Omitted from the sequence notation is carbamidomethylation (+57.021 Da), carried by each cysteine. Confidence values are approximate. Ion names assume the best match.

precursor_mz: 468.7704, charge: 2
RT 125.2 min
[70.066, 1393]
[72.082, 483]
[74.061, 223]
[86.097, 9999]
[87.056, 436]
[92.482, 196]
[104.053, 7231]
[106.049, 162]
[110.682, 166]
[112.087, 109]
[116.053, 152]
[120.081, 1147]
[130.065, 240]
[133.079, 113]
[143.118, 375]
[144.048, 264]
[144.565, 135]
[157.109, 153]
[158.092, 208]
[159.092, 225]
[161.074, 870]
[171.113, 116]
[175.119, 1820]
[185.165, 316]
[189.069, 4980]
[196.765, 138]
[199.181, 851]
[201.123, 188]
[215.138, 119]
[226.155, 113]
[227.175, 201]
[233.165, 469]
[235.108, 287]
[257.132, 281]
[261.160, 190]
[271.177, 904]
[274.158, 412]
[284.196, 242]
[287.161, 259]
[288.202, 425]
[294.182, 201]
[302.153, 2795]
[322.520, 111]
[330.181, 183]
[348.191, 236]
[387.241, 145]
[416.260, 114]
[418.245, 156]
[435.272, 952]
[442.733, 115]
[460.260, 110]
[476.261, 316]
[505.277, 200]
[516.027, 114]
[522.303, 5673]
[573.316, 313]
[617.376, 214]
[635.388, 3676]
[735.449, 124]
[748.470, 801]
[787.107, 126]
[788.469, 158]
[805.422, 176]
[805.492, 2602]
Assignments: 86.097 (Imm-L/I) | 104.053 (Imm-M) | 522.303 (y4) | 189.069 (b2) | 635.388 (y5) | 302.153 (b3) | 805.492 (y7) | 175.119 (y1) | 120.081 (Imm-F) | 435.272 (y3) | 271.177 (y2-17) | 161.074 (a2) | 199.181 (int LL-28) | 748.470 (y6) | 233.165 (int FL-28) | 288.202 (y2) | 274.158 (a3) | 143.118 (int GL-28) | 235.108 (int SF) | 284.196 (int GLL) | 348.191 (int LSF) | 617.376 (y5-18) | 158.092 (y1-17) | 227.175 (int LL) | 505.277 (y4-17) | 261.160 (int FL) | 201.123 (int LS) | 330.181 (int LSF-18) | 788.469 (y7-17) | 418.245 (y3-17) | 157.109 (y1-18) | 171.113 (int GL) | 460.260 (prec-17^2+) | 112.087 (Imm-R-17)
First choice: MGLLSFLR - high
Monoisotopic mass: 935.5263 Da | Cleavages seen: 7 of 7 | Stretches of unproven order: none

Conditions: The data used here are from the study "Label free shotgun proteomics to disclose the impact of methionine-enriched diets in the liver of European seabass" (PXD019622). The sample comes from Dicentrarchus labrax. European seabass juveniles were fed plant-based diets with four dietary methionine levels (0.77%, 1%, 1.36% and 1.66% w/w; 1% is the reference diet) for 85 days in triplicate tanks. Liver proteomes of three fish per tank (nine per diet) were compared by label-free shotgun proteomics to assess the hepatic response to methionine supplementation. Experimental condition: material: liver; time: 85 days of feeding. Digestion of the proteins employed trypsin. Spectrometer: Q Exactive.